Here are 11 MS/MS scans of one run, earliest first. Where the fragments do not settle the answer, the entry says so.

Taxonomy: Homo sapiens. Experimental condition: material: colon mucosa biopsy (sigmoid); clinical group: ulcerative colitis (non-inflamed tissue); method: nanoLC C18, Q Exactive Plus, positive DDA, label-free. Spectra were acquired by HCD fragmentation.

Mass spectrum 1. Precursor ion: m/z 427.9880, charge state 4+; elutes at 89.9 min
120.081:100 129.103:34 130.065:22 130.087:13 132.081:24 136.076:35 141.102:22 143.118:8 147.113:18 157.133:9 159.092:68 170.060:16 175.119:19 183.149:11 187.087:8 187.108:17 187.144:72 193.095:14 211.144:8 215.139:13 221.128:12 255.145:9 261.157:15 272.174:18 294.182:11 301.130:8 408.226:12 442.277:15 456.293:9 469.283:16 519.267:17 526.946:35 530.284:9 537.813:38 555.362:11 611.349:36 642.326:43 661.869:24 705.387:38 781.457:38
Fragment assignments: 120.081 [immonium F], 159.092 [immonium W], 187.108 [y2], 272.174 [a2], 442.277 [y4], 469.283 [y8++], 537.813 [y9++], 555.362 [y5], 611.349 [y10++], 661.869 [y11++], 705.387 [y12++], 781.457 [y7]
Match: LWSTFHRPELVRPA
Certainty: very high, 99%
Formula: C80H121N23O19; Calculated monoisotopic mass: 1707.9209 Da; Precursor mass error: +1.2 ppm; Explained intensity: 44%; Protein match: Aldo-keto reductase family 1 member C3 (AKR1C3, P42330); Organism: Homo sapiens; Precursor neutral mass: 1707.923 Da; Order taken from the database: L1-W2, P8-E9, V11-R12, P13-A14

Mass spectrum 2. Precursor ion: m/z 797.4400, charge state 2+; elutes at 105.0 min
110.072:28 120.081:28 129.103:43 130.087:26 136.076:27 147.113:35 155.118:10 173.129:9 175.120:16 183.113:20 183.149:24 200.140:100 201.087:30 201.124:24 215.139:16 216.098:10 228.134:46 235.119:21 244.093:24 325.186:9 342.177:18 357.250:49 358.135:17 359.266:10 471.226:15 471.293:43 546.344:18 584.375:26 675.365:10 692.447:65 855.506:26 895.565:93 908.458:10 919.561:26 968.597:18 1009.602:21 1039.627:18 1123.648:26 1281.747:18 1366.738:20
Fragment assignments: 129.103 [y1-H2O], 130.087 [y1-NH3], 147.113 [y1], 200.140 [a2], 215.139 [internal TL], 216.098 [internal NE-CO], 228.134 [b2], 244.093 [internal NE], 325.186 [internal LNP], 342.177 [b3], 357.250 [y3], 358.135 [internal NEN], 471.293 [y4], 584.375 [y5], 895.565 [y8], 1009.602 [y9], 1123.648 [y10], 1366.738 [y12]
Match: NINENNPTLLNPIK
Certainty: high, 90%
Formula: C69H116N20O23; Calculated monoisotopic mass: 1592.8522 Da; Precursor mass error: +8.3 ppm; Explained intensity: 57%; Protein match: NADH-ubiquinone oxidoreductase chain 5 (MT-ND5, P03915); Organism: Homo sapiens; Precursor neutral mass: 1592.865 Da; Order taken from the database: N1-I2, P7-L9, P12-I13

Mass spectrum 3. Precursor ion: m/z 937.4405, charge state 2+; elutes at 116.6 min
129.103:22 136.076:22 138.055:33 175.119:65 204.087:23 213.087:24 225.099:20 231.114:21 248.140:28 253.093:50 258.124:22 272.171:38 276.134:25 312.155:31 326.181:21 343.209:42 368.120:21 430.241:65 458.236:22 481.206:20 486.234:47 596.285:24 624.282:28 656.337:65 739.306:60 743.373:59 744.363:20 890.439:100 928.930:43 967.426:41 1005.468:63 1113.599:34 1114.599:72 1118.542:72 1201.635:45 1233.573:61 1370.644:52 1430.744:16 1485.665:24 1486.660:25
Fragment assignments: 175.119 [y1], 225.099 [internal DH-CO], 248.140 [a2], 253.093 [internal DH], 258.124 [b2-H2O], 276.134 [b2], 326.181 [y3-NH3], 343.209 [y3], 368.120 [internal DHD], 430.241 [y4], 481.206 [internal IDHD], 486.234 [b4-H2O], 624.282 [b5-NH3], 656.337 [y6], 739.306 [b6-NH3], 743.373 [y7], 890.439 [y8], 928.930 [parent-NH3++], 967.426 [b8-NH3], 1005.468 [y9], 1118.542 [y10], 1233.573 [y11], 1370.644 [y12], 1485.665 [y13], 1486.660 [y13 13C]
Match: QFIDHDLDFSPESPAR
Certainty: very high, 99%
Formula: C83H120N22O28; Calculated monoisotopic mass: 1872.8642 Da; Precursor mass error: +1.2 ppm; Explained intensity: 71%; Protein match: Eosinophil peroxidase (EPX, P11678); Organism: Homo sapiens; Precursor neutral mass: 1872.866 Da; Order taken from the database: Q1-F2, P11-E12, P14-A15

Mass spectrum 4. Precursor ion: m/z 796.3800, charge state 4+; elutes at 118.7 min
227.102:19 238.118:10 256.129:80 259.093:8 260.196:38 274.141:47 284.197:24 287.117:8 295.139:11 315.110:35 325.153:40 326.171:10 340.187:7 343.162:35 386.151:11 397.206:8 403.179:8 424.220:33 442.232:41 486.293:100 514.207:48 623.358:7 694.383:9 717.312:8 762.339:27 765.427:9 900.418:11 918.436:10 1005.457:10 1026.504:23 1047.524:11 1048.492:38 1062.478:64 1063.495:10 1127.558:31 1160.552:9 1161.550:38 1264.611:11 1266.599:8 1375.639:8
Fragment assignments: 227.102 [internal PE], 256.129 [b3-H2O], 260.196 [y2], 274.141 [b3], 315.110 [internal PGC(cam)], 340.187 [internal PEL], 343.162 [b4-H2O], 386.151 [internal PGC(cam)A], 442.232 [b5-H2O], 486.293 [y4], 514.207 [internal PGC(cam)AQ], 623.358 [y5], 694.383 [y6], 765.427 [y7], 1026.504 [y9], 1048.492 [y18++], 1127.558 [y10]
Match: SVSSVLPGC(cam)AQPWNHGETFTC(cam)TAAHPELK picked at isotope +1
Certainty: high, 90%
Formula: C138H209N39O44S2; Calculated monoisotopic mass: 3180.4757 Da; Explained intensity: 60%; Precursor neutral mass: 3181.491 Da (M+1 peak); Order taken from the database: S1-S3, S4-Q11, P12-F19, C21-T22, P26-E27, L28-K29

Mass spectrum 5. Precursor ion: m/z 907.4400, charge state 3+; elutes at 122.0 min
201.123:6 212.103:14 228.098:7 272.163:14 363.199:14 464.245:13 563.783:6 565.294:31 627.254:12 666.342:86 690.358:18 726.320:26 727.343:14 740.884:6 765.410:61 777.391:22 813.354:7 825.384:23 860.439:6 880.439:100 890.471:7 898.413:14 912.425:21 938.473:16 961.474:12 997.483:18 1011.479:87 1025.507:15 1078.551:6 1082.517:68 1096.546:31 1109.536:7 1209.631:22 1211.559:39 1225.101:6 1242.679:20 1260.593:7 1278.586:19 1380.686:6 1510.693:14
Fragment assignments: 201.123 [internal LS], 212.103 [internal PN], 272.163 [b3], 363.199 [y3], 464.245 [y4], 565.294 [y5], 627.254 [internal PNYDH], 666.342 [y6], 726.320 [internal PNYDHV], 727.343 [y14++], 765.410 [y7], 880.439 [y8], 898.413 [b8], 997.483 [b9], 1011.479 [y9], 1082.517 [y10], 1096.546 [b10], 1209.631 [b11], 1211.559 [y11], 1380.686 [b14], 1510.693 [y15]
Match: ALSPNYDHVVLGGGQEAMDVTTTSTR picked at isotope +1
Certainty: high, 90%
Formula: C114H183N33O42S; Calculated monoisotopic mass: 2718.2919 Da; Explained intensity: 75%; Protein match: Eukaryotic translation initiation factor 3 subunit I (EIF3I, Q13347); Organism: Homo sapiens; Precursor neutral mass: 2719.298 Da (M+1 peak); Order taken from the database: A1-S3, P4-H8, S24-R26

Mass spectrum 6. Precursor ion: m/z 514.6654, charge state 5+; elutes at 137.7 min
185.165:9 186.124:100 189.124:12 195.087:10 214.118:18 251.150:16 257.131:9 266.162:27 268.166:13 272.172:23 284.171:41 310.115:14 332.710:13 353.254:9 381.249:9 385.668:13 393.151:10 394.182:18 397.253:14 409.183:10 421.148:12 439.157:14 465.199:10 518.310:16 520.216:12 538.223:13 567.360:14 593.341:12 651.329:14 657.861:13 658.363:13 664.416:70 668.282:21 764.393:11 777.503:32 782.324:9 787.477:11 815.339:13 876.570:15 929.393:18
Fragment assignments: 186.124 [a2], 195.087 [internal GH], 214.118 [b2], 251.150 [internal IH], 266.162 [y2-H2O], 268.166 [internal LPG], 284.171 [y2], 310.115 [internal DGH], 332.710 [y6++], 381.249 [internal LPGL], 397.253 [y3], 409.183 [internal DGHV], 439.157 [internal EDGH], 518.310 [internal PGLIH], 567.360 [y5], 593.341 [y11++], 657.861 [y12++], 658.363 [y12++ 13C], 664.416 [y6], 777.503 [y7], 876.570 [y8]
Match: NVFGPHDNFNIEDGHVLPGLIHK
Certainty: high, 90%
Formula: C117H173N33O33; Calculated monoisotopic mass: 2568.2874 Da; Precursor mass error: +1.3 ppm; Explained intensity: 66%; Protein match: GDP-L-fucose synthase (GFUS, Q13630); Organism: Homo sapiens; Precursor neutral mass: 2568.291 Da; Order taken from the database: N1-V2, F3-I11, D13-H15, G19-L20, H22-K23

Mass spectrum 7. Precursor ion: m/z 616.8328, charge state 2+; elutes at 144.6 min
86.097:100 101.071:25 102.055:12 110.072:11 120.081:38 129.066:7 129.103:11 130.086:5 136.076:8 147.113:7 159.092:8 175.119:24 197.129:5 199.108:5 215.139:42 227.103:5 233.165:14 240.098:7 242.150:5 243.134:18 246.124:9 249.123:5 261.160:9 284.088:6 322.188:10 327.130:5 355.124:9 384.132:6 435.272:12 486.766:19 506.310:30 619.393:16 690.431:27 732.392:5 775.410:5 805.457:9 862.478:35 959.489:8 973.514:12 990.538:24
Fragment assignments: 86.097 [immonium L/I], 101.071 [immonium Q], 102.055 [immonium E], 120.081 [immonium F], 175.119 [y1], 215.139 [a2], 233.165 [internal LF-CO], 243.134 [b2], 261.160 [internal LF], 322.188 [y2], 435.272 [y3], 486.766 [y9-H2O++], 506.310 [y4], 619.393 [y5], 690.431 [y6], 805.457 [y7], 862.478 [y8], 973.514 [y9-NH3], 990.538 [y9]
Match: LEQGDALALFR
Certainty: very high, 99%
Formula: C55H89N15O17; Calculated monoisotopic mass: 1231.6561 Da; Precursor mass error: -4.1 ppm; Explained intensity: 77%; Protein match: Ras GTPase-activating-like protein IQGAP1 (IQGAP1, P46940); Organism: Homo sapiens; Precursor neutral mass: 1231.651 Da; Order taken from the database: L1-E2

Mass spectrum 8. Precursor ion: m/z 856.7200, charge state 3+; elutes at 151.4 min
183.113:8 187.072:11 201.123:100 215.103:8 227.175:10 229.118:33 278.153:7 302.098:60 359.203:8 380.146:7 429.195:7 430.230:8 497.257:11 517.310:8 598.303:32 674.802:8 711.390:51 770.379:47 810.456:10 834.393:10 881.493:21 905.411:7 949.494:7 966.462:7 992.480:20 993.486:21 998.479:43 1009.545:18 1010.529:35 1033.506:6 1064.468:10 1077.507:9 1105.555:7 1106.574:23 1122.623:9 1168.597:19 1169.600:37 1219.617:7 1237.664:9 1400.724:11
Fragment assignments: 187.072 [b2], 302.098 [b3], 497.257 [y4], 598.303 [y5], 711.390 [y6], 810.456 [y7], 881.493 [y8], 1009.545 [y9], 1122.623 [y10], 1237.664 [y11], 1400.724 [y12]
Match: ADDIGSNN(deam)C(cam)GYYDLQAVLTHQGR
Certainty: low, 50%
Alternative assignments: ADDIGSN(deam)NC(cam)GYYDLQAVLTHQGR [low, 45%]
The doubt is over which residue is modified.
Protein match: Ubiquitin carboxyl-terminal hydrolase 14 (USP14, P54578); Organism: Homo sapiens; Precursor neutral mass: 2567.138 Da

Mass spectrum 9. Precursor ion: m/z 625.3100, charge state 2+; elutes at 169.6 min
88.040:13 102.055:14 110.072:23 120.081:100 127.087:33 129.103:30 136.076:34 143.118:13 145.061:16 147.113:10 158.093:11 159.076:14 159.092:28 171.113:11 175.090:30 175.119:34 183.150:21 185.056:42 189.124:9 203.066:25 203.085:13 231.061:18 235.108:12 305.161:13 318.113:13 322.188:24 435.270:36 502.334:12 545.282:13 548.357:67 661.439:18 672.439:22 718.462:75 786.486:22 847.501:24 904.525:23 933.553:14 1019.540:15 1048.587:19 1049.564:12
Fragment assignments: 88.040 [a1], 102.055 [immonium E], 120.081 [immonium F], 143.118 [internal GI-CO], 158.093 [y1-NH3], 171.113 [internal GI], 175.119 [y1], 203.066 [a2], 231.061 [b2], 305.161 [y2-NH3], 322.188 [y2], 435.270 [y3], 548.357 [y4], 661.439 [y5], 718.462 [y6], 847.501 [y7], 904.525 [y8]
Match: DDN(deam)GEGIILFR
Certainty: very high, 98%
Formula: C54H84N14O20; Calculated monoisotopic mass: 1248.5986 Da; Precursor mass error: +5.4 ppm; Explained intensity: 53%; Protein match: Protein disulfide-isomerase A3 (PDIA3, P30101); Organism: Homo sapiens; Precursor neutral mass: 1248.605 Da; Order taken from the database: none

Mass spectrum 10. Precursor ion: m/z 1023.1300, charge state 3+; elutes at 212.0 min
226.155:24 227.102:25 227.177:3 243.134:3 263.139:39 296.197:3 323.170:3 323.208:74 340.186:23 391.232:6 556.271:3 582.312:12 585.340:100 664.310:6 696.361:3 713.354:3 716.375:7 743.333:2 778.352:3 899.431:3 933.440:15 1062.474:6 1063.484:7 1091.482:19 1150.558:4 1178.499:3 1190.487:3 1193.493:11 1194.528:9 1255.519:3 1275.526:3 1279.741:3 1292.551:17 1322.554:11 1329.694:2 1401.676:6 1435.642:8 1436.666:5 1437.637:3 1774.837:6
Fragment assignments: 226.155 [internal PK], 227.102 [internal PE], 227.177 [internal LL], 243.134 [internal EL], 263.139 [y2], 323.208 [internal PPK], 340.186 [internal PEL], 391.232 [y3], 556.271 [internal PDTNK], 582.312 [internal PELLE], 585.340 [y5], 713.354 [internal PELLEM], 716.375 [y6], 933.440 [y8], 1062.474 [y9], 1063.484 [y9 13C], 1275.526 [b11-NH3], 1292.551 [b11], 1322.554 [y11], 1435.642 [y12], 1774.837 [y15]
Match: NSPDTNKYEGWPELLEMEGC(cam)MPPKPF picked at isotope +1
Certainty: high, 90%
Formula: C136H200N32O43S3; Calculated monoisotopic mass: 3065.3609 Da; Explained intensity: 81%; Protein match: Protein FAM3D (FAM3D, Q96BQ1); Organism: Homo sapiens; Precursor neutral mass: 3066.368 Da (M+1 peak); Order taken from the database: N1-W11, P12-L14, E16-M17, G19-C20, P25-F26

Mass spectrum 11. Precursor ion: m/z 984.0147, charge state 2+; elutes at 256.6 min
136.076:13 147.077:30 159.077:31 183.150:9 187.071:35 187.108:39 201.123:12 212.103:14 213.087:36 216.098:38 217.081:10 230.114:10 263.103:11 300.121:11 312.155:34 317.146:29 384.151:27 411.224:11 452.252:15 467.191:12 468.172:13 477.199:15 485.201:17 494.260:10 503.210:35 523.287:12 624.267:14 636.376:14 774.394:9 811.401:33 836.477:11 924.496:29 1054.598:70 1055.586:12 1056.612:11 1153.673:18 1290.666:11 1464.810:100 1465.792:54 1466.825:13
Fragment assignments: 159.077 [a2], 187.071 [b2], 201.123 [internal SI], 212.103 [internal QT-H2O], 213.087 [internal PD], 216.098 [internal SQ], 230.114 [internal QT], 312.155 [internal PDV], 317.146 [internal SQT], 384.151 [b4-H2O], 411.224 [internal PDVV], 452.252 [y4], 485.201 [b5-H2O], 503.210 [b5], 523.287 [y5], 636.376 [y6], 836.477 [y8], 1054.598 [y10], 1153.673 [y11], 1464.810 [y14]
Match: DASQTPDVVFASILAAFSK
Certainty: high, 90%
Formula: C89H139N21O29; Calculated monoisotopic mass: 1966.0048 Da; Precursor mass error: +5.1 ppm; Explained intensity: 61%; Protein match: Adenylate kinase 2, mitochondrial (AK2, P54819); Organism: Homo sapiens; Precursor neutral mass: 1966.015 Da; Order taken from the database: D1-A2, S3-T5, P6-V8, F10-A11, S12-I13, A16-K19